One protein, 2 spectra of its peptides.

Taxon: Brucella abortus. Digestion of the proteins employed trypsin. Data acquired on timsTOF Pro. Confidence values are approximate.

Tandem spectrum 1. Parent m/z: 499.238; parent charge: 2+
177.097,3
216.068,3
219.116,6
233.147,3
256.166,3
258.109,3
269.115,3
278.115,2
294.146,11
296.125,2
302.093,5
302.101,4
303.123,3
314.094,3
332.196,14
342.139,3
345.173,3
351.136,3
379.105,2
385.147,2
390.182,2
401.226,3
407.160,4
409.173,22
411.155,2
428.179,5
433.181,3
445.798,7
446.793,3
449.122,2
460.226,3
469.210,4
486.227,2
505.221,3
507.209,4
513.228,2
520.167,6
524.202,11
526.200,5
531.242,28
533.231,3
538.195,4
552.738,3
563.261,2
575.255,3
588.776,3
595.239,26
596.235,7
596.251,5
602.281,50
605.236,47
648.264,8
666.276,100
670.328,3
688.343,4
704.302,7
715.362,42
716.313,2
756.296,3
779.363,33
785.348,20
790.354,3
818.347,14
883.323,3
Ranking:
* AFIAADDM(ox)K (confidence 0.99)
Marked peaks:
177.097,3 unknown
216.068,3 unknown
219.116,6 b2
233.147,3 unknown
256.166,3 internal IAA
258.109,3 internal AAD
269.115,3 unknown
278.115,2 unknown
294.146,11 y2
296.125,2 unknown
302.093,5 unknown
302.101,4 unknown
303.123,3 unknown
314.094,3 unknown
332.196,14 b3
342.139,3 unknown
345.173,3 unknown
351.136,3 unknown
379.105,2 unknown
385.147,2 unknown
390.182,2 y7²⁺
401.226,3 unknown
407.160,4 unknown
409.173,22 y3
411.155,2 unknown
428.179,5 unknown
433.181,3 unknown
445.798,7 unknown
446.793,3 unknown
449.122,2 unknown
460.226,3 unknown
469.210,4 unknown
486.227,2 unknown
505.221,3 unknown
507.209,4 unknown
513.228,2 unknown
520.167,6 unknown
524.202,11 y4
526.200,5 unknown
531.242,28 y5-CH4SO
533.231,3 unknown
538.195,4 unknown
552.738,3 unknown
563.261,2 unknown
575.255,3 unknown
588.776,3 unknown
595.239,26 y5
596.235,7 unknown
596.251,5 unknown
602.281,50 y6-CH4SO
605.236,47 unknown
648.264,8 y6-H2O
666.276,100 y6
670.328,3 unknown
688.343,4 unknown
704.302,7 unknown
715.362,42 y7-CH4SO
716.313,2 unknown
756.296,3 unknown
779.363,33 y7
785.348,20 unknown
790.354,3 unknown
818.347,14 unknown
883.323,3 unknown

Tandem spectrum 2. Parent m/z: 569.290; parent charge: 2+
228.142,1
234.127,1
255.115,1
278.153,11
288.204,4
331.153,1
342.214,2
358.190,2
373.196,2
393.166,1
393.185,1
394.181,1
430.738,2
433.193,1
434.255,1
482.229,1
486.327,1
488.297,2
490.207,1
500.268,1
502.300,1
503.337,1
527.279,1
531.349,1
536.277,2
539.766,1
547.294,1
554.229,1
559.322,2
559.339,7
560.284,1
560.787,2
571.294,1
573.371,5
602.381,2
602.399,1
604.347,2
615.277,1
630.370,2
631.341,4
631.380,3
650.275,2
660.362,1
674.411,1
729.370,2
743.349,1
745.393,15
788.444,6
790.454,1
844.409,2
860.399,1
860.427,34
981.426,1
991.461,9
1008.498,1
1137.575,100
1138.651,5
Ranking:
* RAFIAADDMK (confidence 0.99)
Marked peaks:
228.142,1 b2
234.127,1 unknown
255.115,1 unknown
278.153,11 y2
288.204,4 unknown
331.153,1 unknown
342.214,2 unknown
358.190,2 b3-NH3
373.196,2 unknown
393.166,1 unknown
393.185,1 y3
394.181,1 unknown
430.738,2 unknown
433.193,1 unknown
434.255,1 unknown
482.229,1 y9-H2O²⁺
486.327,1 unknown
488.297,2 b4
490.207,1 unknown
500.268,1 unknown
502.300,1 unknown
503.337,1 unknown
527.279,1 unknown
531.349,1 unknown
536.277,2 unknown
539.766,1 unknown
547.294,1 unknown
554.229,1 unknown
559.322,2 unknown
559.339,7 b5
560.284,1 p-H2O²⁺
560.787,2 p-NH3²⁺
571.294,1 unknown
573.371,5 unknown
602.381,2 unknown
602.399,1 unknown
604.347,2 unknown
615.277,1 unknown
630.370,2 b6
631.341,4 unknown
631.380,3 unknown
650.275,2 y6
660.362,1 unknown
674.411,1 unknown
729.370,2 unknown
743.349,1 unknown
745.393,15 b7
788.444,6 unknown
790.454,1 unknown
844.409,2 unknown
860.399,1 unknown
860.427,34 b8
981.426,1 unknown
991.461,9 b9
1008.498,1 unknown
1137.575,100 p
1138.651,5 unknown

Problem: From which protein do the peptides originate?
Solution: Penicillin-binding protein 1A (BruAb1_0926, Q57DJ4).

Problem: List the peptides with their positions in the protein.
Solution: RAFIAADDMK (384-393), AFIAADDMK (385-393).

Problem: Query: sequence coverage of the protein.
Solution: Coverage by residue: 10 of 819 (1%).